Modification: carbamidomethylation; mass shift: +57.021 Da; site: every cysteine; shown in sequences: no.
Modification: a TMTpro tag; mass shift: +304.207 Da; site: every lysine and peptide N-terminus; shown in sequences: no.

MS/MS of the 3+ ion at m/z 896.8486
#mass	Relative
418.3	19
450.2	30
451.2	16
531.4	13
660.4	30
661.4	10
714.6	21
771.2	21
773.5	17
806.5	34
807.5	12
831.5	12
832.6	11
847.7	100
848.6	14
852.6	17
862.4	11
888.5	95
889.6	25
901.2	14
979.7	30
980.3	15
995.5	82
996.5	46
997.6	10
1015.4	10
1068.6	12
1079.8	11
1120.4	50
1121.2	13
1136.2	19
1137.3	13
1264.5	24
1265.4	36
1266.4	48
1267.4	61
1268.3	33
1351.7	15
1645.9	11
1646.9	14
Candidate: LLEIDPYLKPYAVDFQR
Estimated probability: 0.99
Not ruled out: n/a
Mods: only the fixed ones; Chemical formula: C115[13C]14H200N24[15N]4O33; Calculated mass: 2687.5184 Da; Precursor mass error: +2.1 ppm; Cleavages seen: 10 of 16; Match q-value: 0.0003; Source protein: 1,4-alpha-glucan-branching enzyme (GBE1, Q04446); Protein positions: 31-47; Observed mass: 2687.524 Da; Order not shown by the fragments: P10-D14, F15-R17
Explained peaks: 450.2 = y(3), 995.5 = y(8), 714.6 = y(9)++, 771.2 = y(10)++, 852.6 = y(11)++, 901.2 = y(12)++, 1015.4 = y(14)++, 1079.8 = y(15)++, 1136.2 = y(16)++, 418.3 = b(1), 531.4 = b(2), 660.4 = b(3), 773.5 = b(4), 888.5 = b(5), 847.7 = b(9)++, 1120.4 = b(14)++, 661.4 = b(3) M+1, 889.6 = b(5) M+1, 996.5 = y(8) M+1

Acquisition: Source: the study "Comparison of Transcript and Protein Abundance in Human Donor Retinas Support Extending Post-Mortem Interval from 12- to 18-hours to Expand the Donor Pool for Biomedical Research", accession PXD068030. Sampled organism(s): Homo sapiens. The digest was prepared with trypsin. Instrument: Orbitrap Eclipse (fragmentation by CID). The fragment scans are low resolution (about ±0.5 m/z).